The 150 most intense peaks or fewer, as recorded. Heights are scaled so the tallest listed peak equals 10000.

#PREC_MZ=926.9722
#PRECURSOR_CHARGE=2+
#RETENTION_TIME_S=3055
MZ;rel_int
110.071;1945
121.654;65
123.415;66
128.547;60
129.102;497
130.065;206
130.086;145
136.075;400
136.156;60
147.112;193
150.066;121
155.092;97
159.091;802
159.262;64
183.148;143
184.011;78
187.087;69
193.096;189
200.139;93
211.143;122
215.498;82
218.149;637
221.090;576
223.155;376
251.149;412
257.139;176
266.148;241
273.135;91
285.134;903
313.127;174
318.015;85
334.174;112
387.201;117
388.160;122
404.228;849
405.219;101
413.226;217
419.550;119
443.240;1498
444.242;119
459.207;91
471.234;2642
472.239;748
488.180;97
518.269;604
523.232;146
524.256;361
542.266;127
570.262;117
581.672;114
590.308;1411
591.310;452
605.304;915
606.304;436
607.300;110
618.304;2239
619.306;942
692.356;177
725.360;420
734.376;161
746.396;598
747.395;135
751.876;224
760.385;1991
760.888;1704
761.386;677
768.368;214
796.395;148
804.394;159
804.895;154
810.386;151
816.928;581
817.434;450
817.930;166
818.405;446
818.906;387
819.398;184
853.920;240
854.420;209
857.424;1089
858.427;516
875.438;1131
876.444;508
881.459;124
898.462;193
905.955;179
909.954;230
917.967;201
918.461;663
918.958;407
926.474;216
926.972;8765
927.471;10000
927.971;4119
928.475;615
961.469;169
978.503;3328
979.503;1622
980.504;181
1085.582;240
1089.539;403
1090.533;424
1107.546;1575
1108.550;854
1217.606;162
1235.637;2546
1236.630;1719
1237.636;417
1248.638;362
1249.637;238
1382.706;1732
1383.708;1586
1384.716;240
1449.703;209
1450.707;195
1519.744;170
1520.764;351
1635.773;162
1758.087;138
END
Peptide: GYLHFKEPLYSNWAK
Posterior probability: 99%
Calculated monoisotopic mass: 1851.9308 Da | Precursor mass error: -0.5 ppm | Bonds covered: 14 of 14
Fragment ions: [(110.071, "H immonium"), (129.102, "y1-18"), (130.086, "y1-17"), (136.075, "Y immonium"), (147.112, "y1"), (159.091, "W immonium"), (183.148, "internal PL-28"), (193.096, "a2"), (200.139, "y2-18"), (211.143, "internal PL"), (218.149, "y2"), (221.090, "b2"), (223.155, "internal LH-28"), (251.149, "internal LH"), (257.139, "internal HF-28"), (285.134, "internal HF"), (334.174, "b3"), (387.201, "y3-17"), (388.160, "internal SNW"), (404.228, "y3"), (413.226, "internal HFK"), (443.240, "a4"), (444.242, "a4 M+1"), (471.234, "b4"), (472.239, "b4 M+1"), (518.269, "y4"), (542.266, "internal HFKE"), (590.308, "a5"), (591.310, "a5 M+1"), (605.304, "y5"), (606.304, "y5 M+1"), (618.304, "b5"), (619.306, "b5 M+1"), (725.360, "b12^2"), (746.396, "b6"), (747.395, "b6 M+1"), (751.876, "y12-17^2"), (760.385, "y12^2"), (760.888, "y12^2 M+1"), (761.386, "y12^2 M+2"), (768.368, "y6"), (816.928, "y13^2"), (817.434, "y13^2 M+1"), (817.930, "y13^2 M+2"), (818.405, "b13^2"), (818.906, "b13^2 M+1"), (853.920, "b14^2"), (854.420, "b14^2 M+1"), (857.424, "b7-18"), (858.427, "b7-18 M+1"), (875.438, "b7"), (876.444, "b7 M+1"), (881.459, "y7"), (898.462, "y14^2"), (917.967, "precursor-18^2"), (918.461, "precursor-17^2"), (918.958, "precursor-17^2 M+1"), (926.972, "precursor^2"), (927.471, "precursor^2 M+1"), (927.971, "precursor^2 M+2"), (928.475, "precursor^2 M+3"), (961.469, "y8-17"), (978.503, "y8"), (979.503, "y8 M+1"), (980.504, "y8 M+2"), (1085.582, "b9"), (1089.539, "y9-18"), (1090.533, "y9-18 M+1"), (1107.546, "y9"), (1108.550, "y9 M+1"), (1235.637, "y10"), (1236.630, "y10 M+1"), (1237.636, "y10 M+2"), (1248.638, "b10"), (1249.637, "b10 M+1"), (1382.706, "y11"), (1383.708, "y11 M+1"), (1384.716, "y11 M+2"), (1449.703, "b12"), (1450.707, "b12 M+1"), (1519.744, "y12"), (1635.773, "b13")]

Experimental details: Origin (species): Homo sapiens. Protein cleavage by trypsin. Fragmented using HCD.